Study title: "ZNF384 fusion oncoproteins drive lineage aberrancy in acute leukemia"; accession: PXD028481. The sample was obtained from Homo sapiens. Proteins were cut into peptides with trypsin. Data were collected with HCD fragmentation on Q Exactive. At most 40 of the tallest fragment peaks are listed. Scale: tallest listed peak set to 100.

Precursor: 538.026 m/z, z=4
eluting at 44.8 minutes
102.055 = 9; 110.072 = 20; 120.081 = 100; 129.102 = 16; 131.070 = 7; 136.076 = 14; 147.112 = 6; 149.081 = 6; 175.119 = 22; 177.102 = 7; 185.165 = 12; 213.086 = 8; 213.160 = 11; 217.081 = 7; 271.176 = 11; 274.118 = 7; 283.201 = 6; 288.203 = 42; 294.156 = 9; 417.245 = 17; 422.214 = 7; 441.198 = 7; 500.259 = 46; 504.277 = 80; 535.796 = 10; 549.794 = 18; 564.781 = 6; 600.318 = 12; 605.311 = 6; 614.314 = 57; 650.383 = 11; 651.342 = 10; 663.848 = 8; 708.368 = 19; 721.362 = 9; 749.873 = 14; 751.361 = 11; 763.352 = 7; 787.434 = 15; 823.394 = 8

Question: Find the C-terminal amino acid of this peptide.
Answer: Residue: arginine (R).

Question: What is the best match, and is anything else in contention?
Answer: VGHSIRHPDVEVDGFSELR
Probability: 99%
Competing matches: none

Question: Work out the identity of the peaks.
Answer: [(175.119, "y1+"), (288.203, "y2+"), (417.245, "y3+"), (504.277, "y4+"), (651.342, "y5+"), (708.368, "y6+"), (823.394, "y7+"), (294.156, "b3+"), (787.434, "b7+"), (500.259, "b9++"), (549.794, "b10++"), (614.314, "b11++"), (663.848, "b12++"), (721.362, "b13++"), (749.873, "b14++"), (271.176, "y2-NH3+"), (605.311, "b11-H2O++"), (129.102, "a2+"), (213.086, "int PD"), (217.081, "int SE"), (441.198, "int PDVE"), (102.055, "Imm-E"), (110.072, "Imm-H"), (120.081, "Imm-F")]

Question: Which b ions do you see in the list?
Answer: b3, b7, b9, b10, b11, b12, b13 and b14.

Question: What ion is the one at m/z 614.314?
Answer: The annotation at m/z 614.314 is b11++, which stands for the first 11 residues (VGHSIRHPDVE), charge 2+.

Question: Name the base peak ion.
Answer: mz=120.081; ion=Imm-F; description=the immonium ion of phenylalanine